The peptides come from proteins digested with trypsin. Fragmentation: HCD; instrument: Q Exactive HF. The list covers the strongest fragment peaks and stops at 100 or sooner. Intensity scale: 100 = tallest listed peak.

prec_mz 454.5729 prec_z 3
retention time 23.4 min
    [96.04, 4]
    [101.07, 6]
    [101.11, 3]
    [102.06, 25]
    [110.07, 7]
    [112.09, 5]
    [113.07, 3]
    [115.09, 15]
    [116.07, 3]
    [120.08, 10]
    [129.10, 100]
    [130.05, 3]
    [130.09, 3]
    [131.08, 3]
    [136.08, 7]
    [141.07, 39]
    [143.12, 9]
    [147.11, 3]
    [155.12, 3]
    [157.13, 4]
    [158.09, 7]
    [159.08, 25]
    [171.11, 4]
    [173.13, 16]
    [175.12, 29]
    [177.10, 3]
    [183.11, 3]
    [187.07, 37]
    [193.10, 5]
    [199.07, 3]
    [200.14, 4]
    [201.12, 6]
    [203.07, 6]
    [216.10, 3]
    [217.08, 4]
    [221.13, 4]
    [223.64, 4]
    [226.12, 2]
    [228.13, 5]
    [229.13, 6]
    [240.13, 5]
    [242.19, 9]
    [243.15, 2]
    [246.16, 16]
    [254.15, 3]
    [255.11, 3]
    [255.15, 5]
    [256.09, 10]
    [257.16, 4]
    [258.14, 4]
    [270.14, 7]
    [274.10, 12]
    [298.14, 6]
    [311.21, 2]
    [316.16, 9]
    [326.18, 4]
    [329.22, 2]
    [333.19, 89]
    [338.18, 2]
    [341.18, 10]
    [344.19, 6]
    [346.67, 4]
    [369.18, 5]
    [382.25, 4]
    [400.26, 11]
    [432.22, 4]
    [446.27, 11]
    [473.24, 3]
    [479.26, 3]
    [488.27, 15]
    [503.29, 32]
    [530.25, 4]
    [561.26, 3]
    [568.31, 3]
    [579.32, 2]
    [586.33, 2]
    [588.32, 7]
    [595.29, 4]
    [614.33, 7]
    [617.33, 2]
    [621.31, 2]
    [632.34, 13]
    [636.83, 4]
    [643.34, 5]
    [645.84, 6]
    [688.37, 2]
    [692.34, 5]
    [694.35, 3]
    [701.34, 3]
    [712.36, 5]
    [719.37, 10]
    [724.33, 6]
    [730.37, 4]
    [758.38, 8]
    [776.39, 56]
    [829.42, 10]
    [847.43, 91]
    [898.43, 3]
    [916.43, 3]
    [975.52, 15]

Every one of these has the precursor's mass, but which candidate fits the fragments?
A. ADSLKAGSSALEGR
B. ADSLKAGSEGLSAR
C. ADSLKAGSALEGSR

Result: B, ADSLKAGSEGLSAR.

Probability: 0.99
Peak identities:
ion	m/z
y1	175.12
y2	246.16
y3	333.19
y4	446.27
y4++	223.64
y5	503.29
y6	632.34
y7	719.37
y8	776.39
y9	847.43
y10	975.52
y10++	488.27
y12++	588.32
y13++	645.84
b2	187.07
b3	274.10
b5++	258.14
b7	643.34
b8	730.37
y1-NH3	158.09
y2-NH3	229.13
y3-NH3	316.16
y5-H2O++	243.15
y6-H2O	614.33
y8-H2O	758.38
y9-H2O	829.42
y10-H2O++	479.26
y13-H2O++	636.83
b3-H2O	256.09
b4-H2O	369.18
b6-H2O	568.31
b8-H2O	712.36
b10-H2O	898.43
a2	159.08
internal GL-CO	143.12
internal GL	171.11
internal SL-CO	173.13
internal SL-H2O	183.11
internal SE-H2O	199.07
internal KA	200.14
internal SL	201.12
internal DS	203.07
internal AGS	216.10
internal SE	217.08
internal LK	242.19
internal KAG	257.16
internal SLK-H2O	311.21
internal SLK	329.22
internal KAGS	344.19
internal SLKA	400.26
imm. K	101.11
imm. E	102.06
imm. R-NH3	112.09